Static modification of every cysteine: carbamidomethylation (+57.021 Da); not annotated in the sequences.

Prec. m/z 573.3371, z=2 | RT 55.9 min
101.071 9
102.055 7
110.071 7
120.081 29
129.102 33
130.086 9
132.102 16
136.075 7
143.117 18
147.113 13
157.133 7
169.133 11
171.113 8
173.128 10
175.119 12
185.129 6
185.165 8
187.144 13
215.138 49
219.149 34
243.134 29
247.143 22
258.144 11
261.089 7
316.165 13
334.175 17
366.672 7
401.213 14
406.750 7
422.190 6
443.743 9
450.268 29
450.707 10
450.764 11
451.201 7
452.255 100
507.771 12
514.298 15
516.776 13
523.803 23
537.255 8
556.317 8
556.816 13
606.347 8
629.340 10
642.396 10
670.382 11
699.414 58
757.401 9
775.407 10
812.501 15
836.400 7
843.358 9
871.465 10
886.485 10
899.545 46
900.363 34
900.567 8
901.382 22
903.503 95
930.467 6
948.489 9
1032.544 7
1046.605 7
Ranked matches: {"VFSIGKLPER": "high, 99%"}
PTMs: none
Molecular formula: C53H88N14O14
Calculated mass: 1144.6604 Da
Precursor error: -0.7 ppm
Backbone bonds with an ion: 8 of 9
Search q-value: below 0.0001
Annotation: 102.055 (immonium E), 120.081 (immonium F), 175.119 (y(1)), 219.149 (a(2)), 247.143 (b(2)), 258.144 (internal SIG), 316.165 (b(3)-H2O), 334.175 (b(3)), 401.213 (y(3)), 406.750 (y(7)++), 450.268 (y(8)++), 514.298 (y(4)), 523.803 (y(9)++), 642.396 (y(5)), 699.414 (y(6)), 812.501 (y(7)), 1046.605 (y(9))

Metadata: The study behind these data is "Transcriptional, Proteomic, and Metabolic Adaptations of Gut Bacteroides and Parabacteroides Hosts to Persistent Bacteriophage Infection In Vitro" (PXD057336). Enzyme: trypsin. MS2 spectra: HCD, acquired on Orbitrap Exploris 480.